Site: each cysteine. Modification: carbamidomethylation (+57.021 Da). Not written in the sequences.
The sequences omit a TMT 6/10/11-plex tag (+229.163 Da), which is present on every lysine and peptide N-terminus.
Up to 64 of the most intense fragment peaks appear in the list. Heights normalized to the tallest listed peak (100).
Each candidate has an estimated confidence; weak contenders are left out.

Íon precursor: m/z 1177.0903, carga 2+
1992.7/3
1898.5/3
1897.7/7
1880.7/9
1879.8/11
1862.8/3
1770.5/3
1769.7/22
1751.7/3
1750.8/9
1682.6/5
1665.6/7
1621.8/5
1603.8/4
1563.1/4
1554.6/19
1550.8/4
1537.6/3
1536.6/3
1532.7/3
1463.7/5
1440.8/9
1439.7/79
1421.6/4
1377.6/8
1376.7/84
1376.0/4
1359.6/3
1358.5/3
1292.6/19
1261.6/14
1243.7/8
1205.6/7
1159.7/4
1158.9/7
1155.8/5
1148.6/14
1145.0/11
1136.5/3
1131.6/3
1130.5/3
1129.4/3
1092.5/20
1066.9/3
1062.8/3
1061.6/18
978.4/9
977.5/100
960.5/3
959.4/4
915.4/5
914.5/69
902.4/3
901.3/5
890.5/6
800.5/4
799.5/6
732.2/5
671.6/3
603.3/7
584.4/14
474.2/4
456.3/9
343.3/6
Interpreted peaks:
474.2: y4+
732.2: y6+
890.5: y8+
977.5: y9+
1092.5: y10+
1205.6: y11+
1292.6: y12+
1439.7: y13+
1554.6: y14+
1682.6: y15+
1769.7: y16+
1897.7: y17+
343.3: b1+
456.3: b2+
584.4: b3+
799.5: b5+
914.5: b6+
1061.6: b7+
1148.6: b8+
1261.6: b9+
1376.7: b10+
1463.7: b11+
1550.8: b12+
1621.8: b13+
1750.8: b14+
959.4: y9-H2O+
1421.6: y13-H2O+
1536.6: y14-H2O+
1665.6: y15-NH3+
1130.5: b8-H2O+
1131.6: b8-NH3+
1243.7: b9-H2O+
1532.7: b12-H2O+
1603.8: b13-H2O+
1862.8: b15-NH3+
1879.8: b15+ or y17-H2O+
800.5: b5+ 13C
915.4: b6+ 13C
978.4: y9+ 13C
1377.6: b10+ 13C
1440.8: y13+ 13C
1898.5: y17+ 13C
Peptide call: ILQSQDFSLDSSAEEEGLR, probability 0.99
Chemical formula: C97[13C]4H162N25[15N]O38 | Monoisotopic mass: 2352.1648 Da | Precursor error: +0.5 ppm | Matched intensity: 87% | Protein: EEIG family member 2 (EEIG2, Q5T8I3) | Position in protein: 310-328 | Observed mass: 2352.166 Da | Stretches of unproven order: E16-R19

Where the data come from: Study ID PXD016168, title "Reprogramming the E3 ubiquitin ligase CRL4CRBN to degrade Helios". The analysed material came from Homo sapiens. Recorded for this sample: run type: fraction series; strain: Jurkat; material: cells; health: T-cell acute lymphoblastic leukemia cell line; time: 4 hours; tmt channels: vehicle (DMSO) x3, ALV1 1 µM, ALV2 1 µM; fraction: 5. Proteins were subjected to digestion with trypsin. Spectra from Orbitrap Fusion Lumos, fragmentation method CID. Fragments were measured at unit resolution, so match them within 0.5 m/z.